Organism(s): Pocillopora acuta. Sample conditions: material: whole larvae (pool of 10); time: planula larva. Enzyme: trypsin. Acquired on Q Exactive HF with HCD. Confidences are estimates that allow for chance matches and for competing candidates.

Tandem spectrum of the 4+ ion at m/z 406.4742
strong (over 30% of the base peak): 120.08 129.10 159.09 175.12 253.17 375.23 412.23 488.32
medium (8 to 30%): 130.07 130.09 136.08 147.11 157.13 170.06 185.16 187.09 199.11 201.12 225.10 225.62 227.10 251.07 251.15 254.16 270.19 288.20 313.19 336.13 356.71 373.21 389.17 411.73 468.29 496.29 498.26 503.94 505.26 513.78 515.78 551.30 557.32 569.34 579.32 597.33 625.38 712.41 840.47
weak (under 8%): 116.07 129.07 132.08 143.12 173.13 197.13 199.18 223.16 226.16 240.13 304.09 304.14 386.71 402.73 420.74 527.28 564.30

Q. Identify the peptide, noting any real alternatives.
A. IRPETWQSHISLR
Conf.: almost certain, 99%

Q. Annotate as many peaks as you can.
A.
y1 175.12
y2 288.20
y3 375.23
y4 488.32
y5 625.38
y5^2+ 313.19
y6 712.41
y6^2+ 356.71
y7 840.47
y7^2+ 420.74
y8^2+ 513.78
y9^2+ 564.30
y12^3+ 503.94
b2 270.19
b4 496.29
b5 597.33
y7-H2O^2+ 411.73
y7-NH3^2+ 412.23
y8-NH3^2+ 505.26
b2-NH3 253.17
b4-NH3^2+ 240.13
b5-H2O 579.32
a4 468.29
int IS-CO 173.13
int PE-CO 199.11
int IS 201.12
int HI-CO 223.16
int SH 225.10
int PE 227.10
int HI 251.15
int RP 254.16
immonium W 159.09

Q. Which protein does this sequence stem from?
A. F5/8 type C domain-containing protein (pdam_00025436, A0A3M6T7X8, Pocillopora damicornis), residues 27 to 39.

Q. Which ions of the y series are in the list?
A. y1, y2, y3, y4, y5, y6, y7, y8, y9 and y12.

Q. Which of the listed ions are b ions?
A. b2, b4 and b5.

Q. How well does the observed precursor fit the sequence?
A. A theoretical m/z of 406.4745 puts the error at -0.7 ppm.